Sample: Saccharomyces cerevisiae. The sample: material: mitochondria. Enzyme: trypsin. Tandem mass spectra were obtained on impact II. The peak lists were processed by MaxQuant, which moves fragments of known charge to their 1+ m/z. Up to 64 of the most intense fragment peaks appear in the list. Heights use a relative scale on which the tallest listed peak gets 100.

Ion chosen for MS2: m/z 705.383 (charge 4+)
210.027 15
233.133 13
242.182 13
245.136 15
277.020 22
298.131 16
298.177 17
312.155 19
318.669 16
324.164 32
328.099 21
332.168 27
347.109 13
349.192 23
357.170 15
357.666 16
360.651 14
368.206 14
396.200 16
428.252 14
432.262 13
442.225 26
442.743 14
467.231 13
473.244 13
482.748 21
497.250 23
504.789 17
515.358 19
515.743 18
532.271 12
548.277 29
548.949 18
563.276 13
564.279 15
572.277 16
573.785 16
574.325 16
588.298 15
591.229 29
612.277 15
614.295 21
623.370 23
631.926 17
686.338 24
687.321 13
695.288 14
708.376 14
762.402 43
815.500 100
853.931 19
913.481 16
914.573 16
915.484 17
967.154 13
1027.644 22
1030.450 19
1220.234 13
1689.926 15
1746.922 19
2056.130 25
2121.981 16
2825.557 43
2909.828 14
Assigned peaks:
298.177: int TPV
515.358: y5
548.277: b5-H2O
623.370: y12++
762.402: b7
815.500: y8
914.573: y9
1027.644: y10
1689.926: y16
1746.922: y17
Possible identities:
1. TSYITPVPGGVGPM(+15.99)TVAM(+15.99)LVSNVLLAAK - 80%
2. TSYITPVP(+15.99)GGVGPMTVAM(+15.99)LVSNVLLAAK - 5%
From protein: C-1-tetrahydrofolate synthase, mitochondrial (MIS1, P09440)
Neutral mass: 2817.503 Da